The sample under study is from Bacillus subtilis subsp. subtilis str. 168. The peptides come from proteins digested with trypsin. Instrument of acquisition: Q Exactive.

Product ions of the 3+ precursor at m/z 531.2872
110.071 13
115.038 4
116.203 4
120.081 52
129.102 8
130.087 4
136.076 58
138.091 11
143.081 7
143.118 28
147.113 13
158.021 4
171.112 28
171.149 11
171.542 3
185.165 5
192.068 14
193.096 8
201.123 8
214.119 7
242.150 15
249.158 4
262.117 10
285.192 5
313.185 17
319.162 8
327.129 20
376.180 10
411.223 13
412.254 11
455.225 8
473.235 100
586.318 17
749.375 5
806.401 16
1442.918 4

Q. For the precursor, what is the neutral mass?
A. The neutral mass is 1590.840 Da, from (m/z − 1.00728) × 3.

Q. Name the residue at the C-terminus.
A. Lysine (K)

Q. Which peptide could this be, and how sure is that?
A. VAAAVFNLGYLPGGDK
Match confidence: 99%

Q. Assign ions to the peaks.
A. y1 at 147.11; y3 at 319.16; y4 at 376.18; y5 at 473.24; y6 at 586.32; y7 at 749.38; y8 at 806.40; b2 at 171.11; b3 at 242.15; b4 at 313.19; b5 at 412.25; y1-H2O at 129.10; y1-NH3 at 130.09; y5-H2O at 455.23; a2 at 143.12; a4 at 285.19; internal AA at 143.08; internal AAA at 214.12; internal FN at 262.12; internal PGGD at 327.13; imm(F) at 120.08; imm(Y) at 136.08

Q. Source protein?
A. tRNA (mnm(5)s(2)U34)-methyltransferase (mnmM, O34614), residues 95 to 110; the same sequence is also encoded elsewhere (other genes: 1).